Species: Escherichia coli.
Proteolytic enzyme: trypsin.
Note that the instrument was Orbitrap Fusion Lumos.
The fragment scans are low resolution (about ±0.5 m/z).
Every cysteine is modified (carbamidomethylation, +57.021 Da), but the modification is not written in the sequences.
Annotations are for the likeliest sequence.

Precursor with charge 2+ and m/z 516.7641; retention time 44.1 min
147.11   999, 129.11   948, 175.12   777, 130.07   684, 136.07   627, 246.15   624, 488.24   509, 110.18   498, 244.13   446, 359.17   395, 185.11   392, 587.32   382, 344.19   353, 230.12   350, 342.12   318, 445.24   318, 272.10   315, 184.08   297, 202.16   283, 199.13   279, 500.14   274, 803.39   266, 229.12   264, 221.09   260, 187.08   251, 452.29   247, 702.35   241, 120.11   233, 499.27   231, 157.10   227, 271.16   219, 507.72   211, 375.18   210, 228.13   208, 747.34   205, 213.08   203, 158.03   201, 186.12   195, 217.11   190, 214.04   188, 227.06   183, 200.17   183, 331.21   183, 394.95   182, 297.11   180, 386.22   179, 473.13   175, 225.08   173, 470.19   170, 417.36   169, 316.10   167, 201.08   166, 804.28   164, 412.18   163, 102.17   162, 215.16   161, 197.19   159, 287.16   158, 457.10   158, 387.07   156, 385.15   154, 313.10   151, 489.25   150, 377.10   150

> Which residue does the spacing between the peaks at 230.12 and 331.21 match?
gap=101.09; residue=threonine (T); residue mass=101.05

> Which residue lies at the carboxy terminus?
Lysine, i.e. K.

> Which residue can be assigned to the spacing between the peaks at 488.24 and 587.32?
The step is 99.08; valine (V) has residue mass 99.07 and matches it.

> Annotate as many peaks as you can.
147.11 y1, 129.11 y1-18, 246.15 y2, 488.24 y4, 359.17 y3, 587.32 y5, 230.12 b2, 803.39 y7, 229.12 y2-17, 702.35 y6, 507.72 precursor-18^2, 228.13 y2-18, 213.08 b2-17, 331.21 b3, 804.28 y7 M+1, 313.10 b3-18, 489.25 y4 M+1

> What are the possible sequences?
NDTDVEIVK
Certainty: 99%

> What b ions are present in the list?
b2 and b3.

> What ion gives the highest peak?
The ion observed at m/z 147.11 is y1. It represents the last residue (K), charge 1+.

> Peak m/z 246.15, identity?
m/z 246.15 is due to y2, that is, the last 2 residues (VK), charge 1+.